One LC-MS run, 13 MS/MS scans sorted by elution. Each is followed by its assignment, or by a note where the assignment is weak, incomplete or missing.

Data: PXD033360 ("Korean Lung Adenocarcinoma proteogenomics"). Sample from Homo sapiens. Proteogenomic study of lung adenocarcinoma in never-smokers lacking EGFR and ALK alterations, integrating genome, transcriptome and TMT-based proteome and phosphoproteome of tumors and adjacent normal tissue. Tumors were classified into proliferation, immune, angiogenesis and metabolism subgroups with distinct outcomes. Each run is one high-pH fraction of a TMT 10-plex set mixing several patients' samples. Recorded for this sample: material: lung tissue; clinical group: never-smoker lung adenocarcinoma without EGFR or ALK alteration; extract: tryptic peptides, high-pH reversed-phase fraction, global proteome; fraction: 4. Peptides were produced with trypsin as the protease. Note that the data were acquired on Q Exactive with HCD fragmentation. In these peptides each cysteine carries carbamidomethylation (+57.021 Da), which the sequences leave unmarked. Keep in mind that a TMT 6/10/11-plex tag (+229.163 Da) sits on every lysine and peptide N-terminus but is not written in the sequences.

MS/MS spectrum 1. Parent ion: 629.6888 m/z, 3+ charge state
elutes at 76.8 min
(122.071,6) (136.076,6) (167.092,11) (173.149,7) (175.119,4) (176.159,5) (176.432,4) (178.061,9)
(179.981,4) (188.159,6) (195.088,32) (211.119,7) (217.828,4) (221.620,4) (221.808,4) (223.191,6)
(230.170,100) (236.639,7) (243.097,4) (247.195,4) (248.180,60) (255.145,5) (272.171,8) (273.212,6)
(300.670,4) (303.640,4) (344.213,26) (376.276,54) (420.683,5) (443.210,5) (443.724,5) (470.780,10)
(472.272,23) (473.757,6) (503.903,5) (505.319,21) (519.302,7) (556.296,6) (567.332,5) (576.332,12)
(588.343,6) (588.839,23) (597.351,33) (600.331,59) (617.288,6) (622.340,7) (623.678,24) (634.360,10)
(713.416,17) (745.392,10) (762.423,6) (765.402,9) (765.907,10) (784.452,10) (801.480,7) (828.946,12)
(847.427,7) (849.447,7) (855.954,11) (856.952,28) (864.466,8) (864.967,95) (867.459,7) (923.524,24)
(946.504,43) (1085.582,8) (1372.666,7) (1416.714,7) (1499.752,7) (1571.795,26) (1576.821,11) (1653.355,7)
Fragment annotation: tag ion 230.170; b3 600.331; y1 376.276; y6 946.504; b1 344.213; b6-17 923.524; parent-17^3 623.678; b2 472.272; y2 505.319; b4 713.416; y4-17 745.392; y3 634.360; b6^2 470.780; b5 784.452; y7-17 1085.582; b7^2 519.302; y5 849.447; y6^2 473.757; y4 762.423
Possible sequences:
1) NQQIARPSQEEK as its M+1 isotope 99%
Calculated monoisotopic mass: 1885.0423 Da
Precursor neutral mass: 1886.045 Da (M+1 peak)

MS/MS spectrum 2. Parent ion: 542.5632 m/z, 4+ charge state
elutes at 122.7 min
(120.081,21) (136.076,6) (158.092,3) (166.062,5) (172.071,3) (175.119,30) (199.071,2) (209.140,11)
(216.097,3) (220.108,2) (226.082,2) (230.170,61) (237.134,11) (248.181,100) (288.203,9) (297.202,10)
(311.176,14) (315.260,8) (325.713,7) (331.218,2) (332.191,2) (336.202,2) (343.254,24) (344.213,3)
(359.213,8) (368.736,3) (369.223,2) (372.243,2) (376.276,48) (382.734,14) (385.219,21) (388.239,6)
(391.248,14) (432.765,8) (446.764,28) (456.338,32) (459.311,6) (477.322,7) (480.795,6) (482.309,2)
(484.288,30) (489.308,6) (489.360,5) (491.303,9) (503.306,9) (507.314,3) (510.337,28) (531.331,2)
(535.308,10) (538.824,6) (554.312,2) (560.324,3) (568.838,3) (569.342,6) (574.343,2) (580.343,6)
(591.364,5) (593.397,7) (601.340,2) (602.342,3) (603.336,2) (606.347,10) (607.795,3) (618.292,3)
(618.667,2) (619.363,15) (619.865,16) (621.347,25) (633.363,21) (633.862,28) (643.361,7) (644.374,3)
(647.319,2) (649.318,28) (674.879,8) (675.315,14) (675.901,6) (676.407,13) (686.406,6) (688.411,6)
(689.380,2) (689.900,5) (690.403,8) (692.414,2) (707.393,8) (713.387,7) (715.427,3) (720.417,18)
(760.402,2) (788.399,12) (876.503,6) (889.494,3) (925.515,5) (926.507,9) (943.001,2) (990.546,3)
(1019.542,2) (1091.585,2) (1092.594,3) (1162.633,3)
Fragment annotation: tag ion 230.170; b2 456.338; y1 175.119; y4 484.288; b6^2 446.764; y5 621.347; b1 343.254; y3 385.219; y6 720.417; b5^2 382.734; y5^2 311.176; b3^2 297.202; b7^2 503.306; b11^2 674.879; a1 315.260; b4^2 325.713; b3 593.397; y8 876.503; b9-18^2 580.343; b8^2 538.824; y9 990.546; y1-17 158.092; y11 1162.633; y5-18 603.336; y10 1091.585; int. VVH 336.202
Possible sequences:
1) IIHGNQIATNGVVHVID[-18.0106]R 90%
Calculated monoisotopic mass: 2166.2225 Da
Precursor mass error: +0.6 ppm
Precursor neutral mass: 2166.224 Da

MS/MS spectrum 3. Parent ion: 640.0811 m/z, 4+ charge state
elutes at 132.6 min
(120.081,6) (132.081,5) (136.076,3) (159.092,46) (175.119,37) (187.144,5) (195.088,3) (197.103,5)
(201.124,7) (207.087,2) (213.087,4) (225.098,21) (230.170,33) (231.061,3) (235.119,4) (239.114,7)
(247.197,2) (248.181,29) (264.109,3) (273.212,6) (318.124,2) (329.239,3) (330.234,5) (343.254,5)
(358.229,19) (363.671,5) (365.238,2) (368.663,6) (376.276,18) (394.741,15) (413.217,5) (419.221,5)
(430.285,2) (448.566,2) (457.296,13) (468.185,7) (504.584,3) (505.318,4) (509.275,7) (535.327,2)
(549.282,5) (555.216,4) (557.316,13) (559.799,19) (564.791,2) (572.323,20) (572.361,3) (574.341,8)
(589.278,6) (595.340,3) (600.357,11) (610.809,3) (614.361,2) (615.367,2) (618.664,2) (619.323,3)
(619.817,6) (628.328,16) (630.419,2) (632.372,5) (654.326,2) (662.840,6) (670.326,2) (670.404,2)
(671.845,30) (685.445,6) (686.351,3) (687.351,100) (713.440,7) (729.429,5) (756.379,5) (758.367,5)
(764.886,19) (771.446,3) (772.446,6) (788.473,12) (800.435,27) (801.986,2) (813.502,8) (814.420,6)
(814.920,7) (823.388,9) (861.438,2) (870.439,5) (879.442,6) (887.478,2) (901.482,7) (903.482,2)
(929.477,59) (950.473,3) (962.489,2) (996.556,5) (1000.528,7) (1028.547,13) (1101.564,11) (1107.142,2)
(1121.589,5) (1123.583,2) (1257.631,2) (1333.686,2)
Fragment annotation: b4 687.351; b6 929.477; imm. W 159.092; y1 175.119; tag ion 230.170; y12^2 671.845; b5 800.435; int. SH 225.098; b3 572.323; b1 358.229; y10^2 559.799; y13^2 764.886; y11^2 628.328; y7^2 394.741; y5-17 557.316; b2 457.296; b7 1028.547; y7 788.473; y10-17 1101.564; y5 574.341; int. HT 239.114; a6 901.482; int. HTND 468.185; y14^2 iso1 814.920; y9^2 509.275; y12-18^2 662.840; y11-17^2 619.817; y14^2 814.420; y7-17 iso1 772.446; y11^3 419.221; int. SH-28 197.103; a1 330.234; y7-17 771.446; y11-18^2 619.323; int. DD 231.061; b4-17 670.326; y3 430.285; int. SH-18 207.087; y6-17 670.404
Possible sequences:
1) QVDDLEVWSHTNDTIGSVRR as its M+1 isotope 99%
Calculated monoisotopic mass: 2555.2931 Da
Precursor neutral mass: 2556.295 Da (M+1 peak)

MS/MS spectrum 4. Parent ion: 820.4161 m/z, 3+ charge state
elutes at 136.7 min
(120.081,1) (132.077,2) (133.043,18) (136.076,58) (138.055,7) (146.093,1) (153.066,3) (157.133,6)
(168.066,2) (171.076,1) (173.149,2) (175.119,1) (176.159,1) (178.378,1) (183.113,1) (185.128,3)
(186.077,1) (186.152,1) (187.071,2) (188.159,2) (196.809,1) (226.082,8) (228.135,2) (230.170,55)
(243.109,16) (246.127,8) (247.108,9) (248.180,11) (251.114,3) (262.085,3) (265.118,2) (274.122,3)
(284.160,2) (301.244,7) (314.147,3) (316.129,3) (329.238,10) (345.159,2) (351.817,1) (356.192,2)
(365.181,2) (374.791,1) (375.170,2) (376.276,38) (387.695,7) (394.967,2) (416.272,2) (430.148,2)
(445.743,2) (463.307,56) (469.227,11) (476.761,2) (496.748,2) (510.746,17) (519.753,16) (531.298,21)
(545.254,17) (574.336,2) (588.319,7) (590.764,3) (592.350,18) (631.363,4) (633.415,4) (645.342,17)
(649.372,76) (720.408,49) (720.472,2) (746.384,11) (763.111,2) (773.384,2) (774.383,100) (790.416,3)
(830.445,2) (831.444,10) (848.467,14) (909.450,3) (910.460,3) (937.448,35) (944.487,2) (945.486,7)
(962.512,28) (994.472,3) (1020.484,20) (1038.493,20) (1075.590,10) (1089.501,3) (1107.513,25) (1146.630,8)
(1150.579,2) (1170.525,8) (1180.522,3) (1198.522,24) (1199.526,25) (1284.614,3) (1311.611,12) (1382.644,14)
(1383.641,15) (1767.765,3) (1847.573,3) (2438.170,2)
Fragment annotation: b6 774.383; y4 649.372; imm. Y 136.076; y2 463.307; tag ion 230.170; y5 720.408; y1 376.276; b7 937.448; y7 962.512; b9 iso1 1199.526; b9 1198.522; b3 531.298; b8-18 1020.484; b8 1038.493; imm. C(cam) 133.043; y3 592.350; b5 645.342; int. NQ 243.109; b11 iso1 1383.641; b11 1382.644; y6 848.467; b10 1311.611; a6 746.384; y6-17 831.444; b1 329.238; y8 1075.590; int. YT-18 247.108; y9 1146.630; int. CI-28 246.127; a9 1170.525; y7-17 945.486; a1 301.244; b4 588.319; int. IA-28 157.133; y4-18 631.363; int. NQA 314.147; a7 iso1 910.460; int. IA 185.128; a7 909.450; int. TC 262.085; b9-18 1180.522; int. CI 274.122; int. CIA 345.159; int. INQ 356.192; int. GE 187.071; int. IN 228.135; y3-18 574.336; b2 416.272; int. TCI 375.170; int. YT 265.118
Possible sequences:
1) VSDGGEYTCIAINQAGESK as its M+2 isotope 99%
Calculated monoisotopic mass: 2456.2259 Da
Precursor neutral mass: 2458.226 Da (M+2 peak)

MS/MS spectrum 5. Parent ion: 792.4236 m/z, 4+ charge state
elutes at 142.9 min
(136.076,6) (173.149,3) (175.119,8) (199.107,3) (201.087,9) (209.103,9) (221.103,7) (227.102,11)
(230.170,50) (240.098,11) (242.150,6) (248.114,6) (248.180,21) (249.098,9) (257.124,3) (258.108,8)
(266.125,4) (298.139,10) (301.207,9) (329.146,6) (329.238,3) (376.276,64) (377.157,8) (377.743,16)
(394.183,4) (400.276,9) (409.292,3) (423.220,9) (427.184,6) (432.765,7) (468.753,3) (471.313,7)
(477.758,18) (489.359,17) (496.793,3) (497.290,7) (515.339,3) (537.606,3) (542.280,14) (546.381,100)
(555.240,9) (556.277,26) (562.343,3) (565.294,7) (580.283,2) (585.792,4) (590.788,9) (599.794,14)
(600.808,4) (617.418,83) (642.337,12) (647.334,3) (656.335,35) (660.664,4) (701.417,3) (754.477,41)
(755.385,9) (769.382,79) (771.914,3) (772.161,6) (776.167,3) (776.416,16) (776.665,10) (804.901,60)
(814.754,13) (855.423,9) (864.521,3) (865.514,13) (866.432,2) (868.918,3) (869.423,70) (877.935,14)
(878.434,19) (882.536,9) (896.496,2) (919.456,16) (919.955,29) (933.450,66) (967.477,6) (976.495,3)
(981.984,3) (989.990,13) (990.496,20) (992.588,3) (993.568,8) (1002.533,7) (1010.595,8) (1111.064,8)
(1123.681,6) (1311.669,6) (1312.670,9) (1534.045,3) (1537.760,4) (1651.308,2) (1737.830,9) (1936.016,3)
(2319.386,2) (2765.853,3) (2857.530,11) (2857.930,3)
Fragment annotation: y3 546.381; y4 617.418; b7 933.450; y1 376.276; tag ion 230.170; y5 754.477; y2 489.359; y5^2 377.743; y6-17 865.514; y6 882.536; b2 400.276; b1 301.207; y7-17 993.568; y7 1010.595; y7-17^2 497.290; b3 471.313; y8 1123.681; int. AGI 242.150; int. AEQ 329.146; int. QQH 394.183; int. HAG 266.125; y8^2 562.343
Possible sequences:
1) AVASEDMPESLP[+15.9949]EAEQLLQQHAGIK as its M+1 isotope 70%
2) AVASEDMP[+15.9949]ESLPEAEQLLQQHAGIK as its M+1 isotope 20%
Precursor neutral mass: 3165.665 Da (M+1 peak)

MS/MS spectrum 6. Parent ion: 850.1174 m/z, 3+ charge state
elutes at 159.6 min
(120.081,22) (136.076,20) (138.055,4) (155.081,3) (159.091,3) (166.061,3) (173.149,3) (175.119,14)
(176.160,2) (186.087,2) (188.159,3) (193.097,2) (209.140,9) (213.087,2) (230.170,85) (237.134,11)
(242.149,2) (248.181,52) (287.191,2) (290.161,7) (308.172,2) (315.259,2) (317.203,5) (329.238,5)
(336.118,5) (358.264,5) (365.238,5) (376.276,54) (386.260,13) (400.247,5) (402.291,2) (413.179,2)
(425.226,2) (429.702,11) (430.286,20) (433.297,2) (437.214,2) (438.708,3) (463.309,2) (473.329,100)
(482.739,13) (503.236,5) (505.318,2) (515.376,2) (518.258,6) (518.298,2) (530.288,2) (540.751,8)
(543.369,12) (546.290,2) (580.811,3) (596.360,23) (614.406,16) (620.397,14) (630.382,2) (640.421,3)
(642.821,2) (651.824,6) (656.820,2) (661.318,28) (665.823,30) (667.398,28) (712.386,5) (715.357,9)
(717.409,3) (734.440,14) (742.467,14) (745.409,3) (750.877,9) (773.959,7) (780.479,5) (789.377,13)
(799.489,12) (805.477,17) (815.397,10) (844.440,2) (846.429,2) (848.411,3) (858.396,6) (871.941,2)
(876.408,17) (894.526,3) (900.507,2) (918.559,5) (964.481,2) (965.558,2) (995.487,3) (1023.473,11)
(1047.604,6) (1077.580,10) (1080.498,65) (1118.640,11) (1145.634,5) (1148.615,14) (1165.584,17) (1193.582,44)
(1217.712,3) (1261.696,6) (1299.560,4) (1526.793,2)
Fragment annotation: y2 473.329; tag ion 230.170; b8 1080.498; y1 376.276; b9 1193.582; b10^2 665.823; b4 661.318; imm. F 120.081; b6 876.408; a9 1165.584; y5 805.477; y4 734.440; y3 620.397; b2 386.260; b5 789.377; y8 1118.640; b7 1023.473; int. HV 237.134; b13^2 815.397; int. HV-28 209.140; b12^2 750.877; b11^2 715.357; y7 1047.604; b6-18 858.396; y6 918.559; a2 358.264; y4-17 717.409; y9 1217.712; a7 995.487; a6 848.411; b14^2 871.941; b10-18^2 656.820; int. GIH 308.172; b3 546.290; int. HVAE 437.214; b1 287.191; b16^2 964.481; int. AN 186.087; a3 518.298
Possible sequences:
1) GVCDQSFGIHVAELANFPK as its M+1 isotope 99%
Calculated monoisotopic mass: 2546.3357 Da
Precursor neutral mass: 2547.330 Da (M+1 peak)

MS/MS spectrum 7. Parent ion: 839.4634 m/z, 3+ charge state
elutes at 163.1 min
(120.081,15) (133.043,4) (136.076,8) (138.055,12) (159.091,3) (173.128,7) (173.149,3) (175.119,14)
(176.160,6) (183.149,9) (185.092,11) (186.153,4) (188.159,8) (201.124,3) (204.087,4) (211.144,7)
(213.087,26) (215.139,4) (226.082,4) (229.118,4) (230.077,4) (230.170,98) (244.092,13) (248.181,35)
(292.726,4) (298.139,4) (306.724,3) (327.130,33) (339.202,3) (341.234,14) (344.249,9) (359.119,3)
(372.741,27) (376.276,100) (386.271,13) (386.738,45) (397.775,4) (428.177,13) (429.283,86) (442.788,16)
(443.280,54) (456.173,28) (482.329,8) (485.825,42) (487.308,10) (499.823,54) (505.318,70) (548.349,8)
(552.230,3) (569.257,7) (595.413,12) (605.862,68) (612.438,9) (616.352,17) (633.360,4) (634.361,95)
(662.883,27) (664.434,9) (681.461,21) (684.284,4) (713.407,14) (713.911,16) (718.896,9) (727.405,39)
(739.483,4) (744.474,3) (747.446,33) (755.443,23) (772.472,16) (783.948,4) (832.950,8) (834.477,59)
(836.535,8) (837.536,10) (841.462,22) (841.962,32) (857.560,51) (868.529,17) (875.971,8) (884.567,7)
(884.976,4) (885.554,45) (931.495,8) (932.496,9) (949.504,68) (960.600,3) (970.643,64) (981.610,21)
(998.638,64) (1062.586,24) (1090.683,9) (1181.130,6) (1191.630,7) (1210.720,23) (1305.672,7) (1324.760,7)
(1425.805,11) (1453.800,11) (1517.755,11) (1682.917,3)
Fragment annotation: y1 376.276; tag ion 230.170; y3 634.361; y2 505.318; y6 949.504; b8^2 605.862; a6 970.643; b6 998.638; y5 834.477; b6^2 499.823; b5^2 443.280; a5 857.560; b4^2 386.738; b5 885.554; b10^2 727.405; y4 747.446; int. PDN 327.130; b12^2 iso1 841.962; int. PDNE 456.173; b9^2 662.883; int. PD 213.087; y7 1062.586; b4-17 755.443; b8 1210.720; b12^2 841.462; b6-17 981.610; b5-17 868.529; y3-18 616.352; b4 772.472; int. NE 244.092; b1 386.271; b3-17 595.413; b10 1453.800; y11 1517.755; a10 1425.805; int. PD-28 185.092; y2-18 487.308; int. LP-28 183.149; b3 612.438; b10-17^2 718.896; y6-18 iso1 932.496; y6-18 931.495; b7^2 548.349; b12-17^2 832.950; b2-17 482.329; b13-18^2 875.971; y9 1305.672; b9 1324.760; int. PDNEL 569.257; y8 1191.630; int. SL-28 173.128; int. LP 211.144; int. LD 229.118; b13^2 884.976; imm. C(cam) 133.043; int. DN 230.077; int. PDNELD 684.284; b11^2 783.948; int. NE-18 226.082; int. SL 201.124; int. DNE 359.119; a4 744.474; b3^2 306.724
Possible sequences:
1) RLLCLLPDNELDSLEEK as its M+1 isotope 99%
Calculated monoisotopic mass: 2514.3769 Da
Precursor neutral mass: 2515.368 Da (M+1 peak)

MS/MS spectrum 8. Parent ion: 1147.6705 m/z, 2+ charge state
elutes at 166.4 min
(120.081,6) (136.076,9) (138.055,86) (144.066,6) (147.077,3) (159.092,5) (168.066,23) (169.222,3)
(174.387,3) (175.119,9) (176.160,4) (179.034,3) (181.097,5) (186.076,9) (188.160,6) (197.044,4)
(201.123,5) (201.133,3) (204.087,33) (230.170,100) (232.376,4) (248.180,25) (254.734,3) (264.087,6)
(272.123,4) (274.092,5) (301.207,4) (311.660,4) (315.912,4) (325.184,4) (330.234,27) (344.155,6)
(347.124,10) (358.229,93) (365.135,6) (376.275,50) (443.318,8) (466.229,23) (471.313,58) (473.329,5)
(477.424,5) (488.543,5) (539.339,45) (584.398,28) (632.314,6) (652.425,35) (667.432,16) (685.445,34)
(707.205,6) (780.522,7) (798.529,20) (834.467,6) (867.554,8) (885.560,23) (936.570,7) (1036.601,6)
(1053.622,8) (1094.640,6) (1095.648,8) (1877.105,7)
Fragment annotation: tag ion 230.170; b1 358.229; b2 471.313; y1 376.275; y2 539.339; y3 652.425; b4 685.445; b3 584.398; a1 330.234; b6 885.560; b5 798.529; b4-18 667.432; imm. Y 136.076; y8 iso1 1095.648; b6-18 867.554; b7-18 1053.622; a2 443.318; b5-18 780.522; y6 936.570; y8 1094.640; int. QGTG 344.155; imm. W 159.092; int. LS 201.123
Possible sequences:
1) QILTLSWQGTGQVIYK as its M+1 isotope 99%
Calculated monoisotopic mass: 2292.3247 Da
Precursor neutral mass: 2293.326 Da (M+1 peak)

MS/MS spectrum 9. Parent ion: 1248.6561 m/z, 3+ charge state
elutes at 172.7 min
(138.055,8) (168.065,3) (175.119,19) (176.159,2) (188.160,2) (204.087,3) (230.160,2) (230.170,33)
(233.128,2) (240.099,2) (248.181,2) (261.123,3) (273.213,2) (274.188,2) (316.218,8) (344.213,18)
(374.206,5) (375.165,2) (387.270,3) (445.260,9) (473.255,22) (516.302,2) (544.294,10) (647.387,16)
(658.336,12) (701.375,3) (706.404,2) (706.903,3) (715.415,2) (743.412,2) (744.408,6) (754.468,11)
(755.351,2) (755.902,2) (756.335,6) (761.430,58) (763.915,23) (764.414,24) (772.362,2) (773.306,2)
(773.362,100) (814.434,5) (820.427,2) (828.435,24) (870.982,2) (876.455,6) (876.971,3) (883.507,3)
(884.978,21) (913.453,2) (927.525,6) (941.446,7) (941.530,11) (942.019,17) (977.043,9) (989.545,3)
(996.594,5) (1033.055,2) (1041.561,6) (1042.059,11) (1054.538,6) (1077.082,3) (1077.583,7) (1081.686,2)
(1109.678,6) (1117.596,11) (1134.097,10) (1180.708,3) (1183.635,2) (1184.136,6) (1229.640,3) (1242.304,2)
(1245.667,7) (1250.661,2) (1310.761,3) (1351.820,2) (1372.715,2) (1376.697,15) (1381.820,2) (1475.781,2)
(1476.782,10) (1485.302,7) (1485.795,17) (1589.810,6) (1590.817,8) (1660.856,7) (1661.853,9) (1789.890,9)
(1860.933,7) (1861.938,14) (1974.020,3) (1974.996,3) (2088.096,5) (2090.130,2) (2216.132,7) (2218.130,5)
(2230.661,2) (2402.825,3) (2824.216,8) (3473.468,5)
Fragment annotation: b5 773.362; y6 761.430; tag ion 230.170; b10^2 iso1 764.414; b11^2 828.435; b10^2 763.915; b2 473.255; b12^2 884.978; y1 175.119; b1 344.213; y24^2 iso1 1485.795; y5 647.387; y11 1376.697; y16 iso1 1861.938; b4 658.336; b13^2 941.530; b15^2 iso1 1042.059; int. PALKD 754.468; y9 1117.596; b3 544.294; b17^2 1134.097; y24-17^2 1476.782; a2 445.260; b14^2 977.043; y14 iso1 1661.853; y15 1789.890; y26-18^2 1590.817; a1 316.218; y14 1660.856; y10 1245.667; y16 1860.933; y19 2216.132; b16^2 iso1 1077.583; b7 941.446; y24^2 1485.302; b18^2 iso1 1184.136; y7 876.455; b15^2 1041.561; y13 1589.810; y6-17 744.408; b8 1054.538; b5-17 756.335; int. PYI 374.206; b9^2 iso1 706.903; y8 989.545; y17 1974.020; b16^2 1077.082; int. PY 261.123; y3 387.270; int. PALKDE 883.507; y2 274.188; int. LKDE 715.415; b15-17^2 1033.055; parent-17^3 1242.304; int. PY-28 233.128; y12 1475.781; a7 913.453; b9^2 706.404; a3 516.302; b18^2 1183.635; b5-18 755.351; int. NPY 375.165
Possible sequences:
1) NEANDPALKDELLAEANVMQQLDNPYIVR as its M+2 isotope 99%
Calculated monoisotopic mass: 3740.9449 Da
Precursor neutral mass: 3742.946 Da (M+2 peak)

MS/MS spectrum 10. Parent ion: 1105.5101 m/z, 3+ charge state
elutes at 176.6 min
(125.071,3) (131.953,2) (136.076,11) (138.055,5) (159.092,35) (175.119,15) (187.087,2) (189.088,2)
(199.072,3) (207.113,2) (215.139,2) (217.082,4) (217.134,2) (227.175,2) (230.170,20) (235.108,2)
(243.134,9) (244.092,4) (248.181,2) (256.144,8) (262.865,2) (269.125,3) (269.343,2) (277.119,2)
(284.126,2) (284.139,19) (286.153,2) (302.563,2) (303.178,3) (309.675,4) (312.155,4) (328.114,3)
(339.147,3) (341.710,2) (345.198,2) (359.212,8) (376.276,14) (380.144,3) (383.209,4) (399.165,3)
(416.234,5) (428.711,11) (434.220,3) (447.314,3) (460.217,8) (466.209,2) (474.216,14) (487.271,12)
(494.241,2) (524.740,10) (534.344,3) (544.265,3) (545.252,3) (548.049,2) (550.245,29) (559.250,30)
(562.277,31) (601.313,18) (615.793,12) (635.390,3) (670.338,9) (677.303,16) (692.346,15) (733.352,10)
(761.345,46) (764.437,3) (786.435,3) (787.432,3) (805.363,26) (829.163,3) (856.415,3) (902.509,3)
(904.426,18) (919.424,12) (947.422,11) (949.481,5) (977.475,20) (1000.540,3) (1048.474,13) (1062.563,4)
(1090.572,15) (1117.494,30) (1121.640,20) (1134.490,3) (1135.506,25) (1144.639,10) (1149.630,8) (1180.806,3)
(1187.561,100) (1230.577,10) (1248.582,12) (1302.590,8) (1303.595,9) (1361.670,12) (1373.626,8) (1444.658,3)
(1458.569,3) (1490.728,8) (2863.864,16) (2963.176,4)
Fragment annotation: y9 1187.561; b5 761.345; imm. W 159.092; y4 562.277; b8-18 1117.494; y6 805.363; b8 1135.506; tag ion 230.170; int. PW 284.139; y7 904.426; b4 601.313; y5 677.303; y1 175.119; b7 1048.474; a6 919.424; b10 1361.670; b9 1248.582; b3 487.271; b6 947.422; imm. Y 136.076; a5 733.352; b9-18 1230.577; y10 iso1 1303.595; int. LE 243.134; int. PW-28 256.144; b11 1490.728; y11 1373.626; y10 1302.590; b2 416.234; int. ES 217.082; int. QD 244.092; int. PWV 383.209; y4-18 544.265; y3 434.220; y12 1444.658; int. SEY 380.144; y2 303.178; int. ES-18 199.072; y4-17 545.252; int. DPW 399.165; int. LL 227.175; y2-17 286.153; int. YA 235.108; int. YA-28 207.113; int. ADP 284.126; int. TS 189.088; b1 345.198; int. LE-28 215.139
Possible sequences:
1) DAANCWTSLLESEYAADPWVQDQMQR as its M+1 isotope 99%
Calculated monoisotopic mass: 3312.5019 Da
Precursor neutral mass: 3313.508 Da (M+1 peak)

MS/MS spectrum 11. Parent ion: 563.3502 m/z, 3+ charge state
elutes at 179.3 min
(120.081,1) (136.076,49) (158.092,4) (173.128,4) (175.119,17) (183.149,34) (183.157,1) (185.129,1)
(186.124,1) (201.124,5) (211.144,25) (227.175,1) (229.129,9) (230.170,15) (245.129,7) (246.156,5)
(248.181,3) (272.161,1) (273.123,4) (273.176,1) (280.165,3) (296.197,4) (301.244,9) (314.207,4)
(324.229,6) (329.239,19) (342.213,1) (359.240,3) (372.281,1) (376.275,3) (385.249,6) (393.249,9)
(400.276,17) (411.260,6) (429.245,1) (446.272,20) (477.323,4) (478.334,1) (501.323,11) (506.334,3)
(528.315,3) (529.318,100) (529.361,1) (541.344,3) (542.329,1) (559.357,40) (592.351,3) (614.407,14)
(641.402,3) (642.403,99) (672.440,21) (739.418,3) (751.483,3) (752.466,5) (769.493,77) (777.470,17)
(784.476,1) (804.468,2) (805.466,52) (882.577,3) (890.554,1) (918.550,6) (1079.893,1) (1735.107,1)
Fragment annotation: b3 529.318; b4 642.403; y7 769.493; b5 805.466; imm. Y 136.076; y5 559.357; int. LP-28 183.149; int. LP 211.144; y6 672.440; y4 446.272; b1 329.239; b2 400.276; y1 175.119; a5 777.470; tag ion 230.170; a4 614.407; a3 501.323; y2-17 229.129; a1 301.244; int. LPL 324.229; b6 918.550; int. PLLS 411.260; y7^2 385.249; y7-17 752.466; y2 246.156; int. LS 201.124; int. LLS 314.207; y1-17 158.092; int. LLS-18 296.197; int. LS-28 173.128; y7-18 751.483; y8 882.577; y5-18 541.344; y3 359.240; y3-17 342.213; y4-17 429.245; y5-17 542.329; a2 372.281; int. SIA 272.161; int. LL 227.175; int. IA 185.129; a6 890.554
Possible sequences:
1) VAELYLPLLSIAR as its M+1 isotope 99%
Calculated monoisotopic mass: 1686.0283 Da
Precursor neutral mass: 1687.029 Da (M+1 peak)

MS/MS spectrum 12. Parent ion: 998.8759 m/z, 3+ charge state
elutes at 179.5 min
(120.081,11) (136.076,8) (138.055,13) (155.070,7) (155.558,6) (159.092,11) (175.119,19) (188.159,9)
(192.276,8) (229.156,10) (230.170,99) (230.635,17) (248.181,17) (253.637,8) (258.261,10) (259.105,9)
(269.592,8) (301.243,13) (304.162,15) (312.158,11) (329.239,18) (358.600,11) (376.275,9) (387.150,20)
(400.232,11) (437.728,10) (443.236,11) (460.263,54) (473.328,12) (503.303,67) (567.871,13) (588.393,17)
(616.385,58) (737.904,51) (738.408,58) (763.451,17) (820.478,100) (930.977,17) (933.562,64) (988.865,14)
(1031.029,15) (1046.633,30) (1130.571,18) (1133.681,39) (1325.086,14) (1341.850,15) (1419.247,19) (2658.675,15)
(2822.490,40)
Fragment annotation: b6 820.478; tag ion 230.170; b3 503.303; b7 933.562; b4 616.385; y12^2 iso1 738.408; y3 460.263; y12^2 737.904; b9 1133.681; b8 1046.633; int. PSSD 387.150; y1 175.119; b1 329.239; y9-17 1130.571; y3^2 230.635; y16^2 930.977; a4 588.393; b5 763.451; y2 304.162; y18^2 1031.029; a1 301.243; y3-17 443.236; imm. F 120.081; imm. W 159.092; y6^2 437.728
Possible sequences:
1) VSSLFGILSPSSDLTLSSVLWDRER as its M+1 isotope 99%
Calculated monoisotopic mass: 2992.6072 Da
Precursor neutral mass: 2993.606 Da (M+1 peak)

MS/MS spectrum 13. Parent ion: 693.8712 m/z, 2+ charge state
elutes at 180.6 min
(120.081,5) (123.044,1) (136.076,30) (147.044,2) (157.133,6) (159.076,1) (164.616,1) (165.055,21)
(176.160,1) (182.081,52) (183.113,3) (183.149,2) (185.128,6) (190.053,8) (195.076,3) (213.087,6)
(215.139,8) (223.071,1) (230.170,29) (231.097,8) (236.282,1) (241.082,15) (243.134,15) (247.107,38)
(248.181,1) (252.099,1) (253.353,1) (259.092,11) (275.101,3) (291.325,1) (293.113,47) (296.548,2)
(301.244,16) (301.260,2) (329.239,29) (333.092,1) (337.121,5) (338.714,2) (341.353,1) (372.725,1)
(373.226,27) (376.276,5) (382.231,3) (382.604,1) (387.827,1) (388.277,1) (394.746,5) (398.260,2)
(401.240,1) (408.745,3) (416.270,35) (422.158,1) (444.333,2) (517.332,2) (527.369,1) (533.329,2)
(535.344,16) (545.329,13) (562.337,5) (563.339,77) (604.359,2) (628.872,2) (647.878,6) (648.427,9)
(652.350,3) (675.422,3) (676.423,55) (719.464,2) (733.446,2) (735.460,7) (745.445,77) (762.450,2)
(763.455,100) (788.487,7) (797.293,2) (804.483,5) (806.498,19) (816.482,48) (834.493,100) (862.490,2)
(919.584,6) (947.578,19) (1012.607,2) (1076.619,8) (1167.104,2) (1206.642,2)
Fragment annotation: b5 763.455; b6 834.493; b5-18 745.445; b3 563.339; b4 676.423; y1 182.081; b6-18 816.482; y2-18 293.113; b2 416.270; imm. Y 136.076; b1 329.239; tag ion 230.170; a6 806.498; b7 947.578; a1 301.244; a3 535.344; int. EE-18 241.082; int. LE 243.134; b3-18 545.329; int. EE 259.092; a4 648.427; b8 1076.619; int. EE-28 231.097; int. LE-28 215.139; a5 735.460; int. AL 185.128; a7 919.584; int. AL-28 157.133; imm. F 120.081; b2-18 398.260; int. SA 159.076; a2 388.277; y3-18 422.158
Possible sequences:
1) VSFLSALEEY 99%
Calculated monoisotopic mass: 1385.7281 Da
Precursor mass error: -0.2 ppm
Precursor neutral mass: 1385.728 Da